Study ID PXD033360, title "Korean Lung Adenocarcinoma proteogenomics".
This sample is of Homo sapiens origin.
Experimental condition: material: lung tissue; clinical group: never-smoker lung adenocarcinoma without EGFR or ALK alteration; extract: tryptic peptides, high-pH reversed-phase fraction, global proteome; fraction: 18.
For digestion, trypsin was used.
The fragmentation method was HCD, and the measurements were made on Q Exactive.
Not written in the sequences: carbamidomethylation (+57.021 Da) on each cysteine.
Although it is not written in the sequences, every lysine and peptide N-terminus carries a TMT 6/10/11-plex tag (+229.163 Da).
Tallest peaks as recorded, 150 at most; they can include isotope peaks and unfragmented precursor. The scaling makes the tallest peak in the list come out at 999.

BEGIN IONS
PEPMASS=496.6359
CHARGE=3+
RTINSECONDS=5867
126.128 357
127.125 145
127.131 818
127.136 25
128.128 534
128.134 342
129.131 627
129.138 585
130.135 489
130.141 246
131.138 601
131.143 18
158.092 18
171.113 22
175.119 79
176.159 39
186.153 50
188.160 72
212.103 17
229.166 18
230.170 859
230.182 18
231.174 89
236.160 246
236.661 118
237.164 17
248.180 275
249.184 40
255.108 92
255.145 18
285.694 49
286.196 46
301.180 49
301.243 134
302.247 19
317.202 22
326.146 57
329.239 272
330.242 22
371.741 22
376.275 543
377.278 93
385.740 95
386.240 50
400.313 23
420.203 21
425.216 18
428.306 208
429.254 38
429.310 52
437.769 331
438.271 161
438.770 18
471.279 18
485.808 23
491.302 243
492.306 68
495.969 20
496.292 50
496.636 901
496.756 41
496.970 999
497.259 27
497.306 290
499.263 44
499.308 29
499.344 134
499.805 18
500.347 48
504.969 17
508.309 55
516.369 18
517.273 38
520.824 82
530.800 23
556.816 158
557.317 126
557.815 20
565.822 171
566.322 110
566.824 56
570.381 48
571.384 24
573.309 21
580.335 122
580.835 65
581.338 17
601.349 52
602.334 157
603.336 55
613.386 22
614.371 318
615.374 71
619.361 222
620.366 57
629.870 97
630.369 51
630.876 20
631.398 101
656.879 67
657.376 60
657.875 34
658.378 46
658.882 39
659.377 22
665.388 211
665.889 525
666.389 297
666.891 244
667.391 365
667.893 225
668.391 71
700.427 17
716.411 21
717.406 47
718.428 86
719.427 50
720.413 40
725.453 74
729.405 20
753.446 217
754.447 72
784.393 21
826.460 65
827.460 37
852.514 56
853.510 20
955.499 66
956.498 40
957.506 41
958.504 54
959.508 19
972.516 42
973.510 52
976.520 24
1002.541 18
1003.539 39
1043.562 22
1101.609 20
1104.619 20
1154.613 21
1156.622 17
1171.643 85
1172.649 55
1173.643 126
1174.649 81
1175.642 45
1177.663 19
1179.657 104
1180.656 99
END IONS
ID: VVADRVQDK, probability 0.99
Calculated monoisotopic mass: 1486.8873 Da
Cleavages seen: 8 of 8
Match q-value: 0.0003
Protein: Threonine synthase-like 1 (THNSL1, Q8IYQ7)
Position in protein: 648-656
Protein's organism: Homo sapiens
Identified fragments: 126.128: reporter ion | 127.125: reporter ion | 127.131: reporter ion | 127.136: reporter ion | 128.128: reporter ion | 128.134: reporter ion | 129.131: reporter ion | 129.138: reporter ion | 130.135: reporter ion | 130.141: reporter ion | 131.138: reporter ion | 131.143: reporter ion | 171.113: VA internal | 230.170: tag ion | 231.174: tag ion 13C | 301.180: y3-H2O²⁺ | 301.243: a1 | 302.247: a1 13C | 329.239: b1 | 330.242: b1 13C | 376.275: y1 | 377.278: y1 13C | 385.740: b5²⁺ | 386.240: b5²⁺ 13C | 400.313: a2 | 428.306: b2 | 429.254: y5-NH3²⁺ | 429.310: b2 13C | 437.769: y5²⁺ | 438.271: y5²⁺ 13C | 438.770: y5²⁺ 13C2 | 491.302: y2 | 492.306: y2 13C | 496.636: prec³⁺ | 496.970: prec³⁺ 13C | 497.306: prec³⁺ 13C2 | 499.263: DRVQ internal | 499.308: b7²⁺ | 499.344: b3 | 499.805: b7²⁺ 13C | 500.347: b3 13C | 530.800: y7²⁺ | 556.816: b8²⁺ | 557.317: b8²⁺ 13C | 557.815: b8²⁺ 13C2 | 580.335: y8²⁺ | 580.835: y8²⁺ 13C | 581.338: y8²⁺ 13C2 | 601.349: y3-H2O | 602.334: y3-NH3 | 603.336: y3-NH3 13C | 614.371: b4 | 615.374: b4 13C | 619.361: y3 | 620.366: y3 13C | 718.428: y4 | 719.427: y4 13C | 753.446: b5-NH3 | 754.447: b5-NH3 13C | 852.514: b6-NH3 | 853.510: b6-NH3 13C | 1043.562: y7-NH3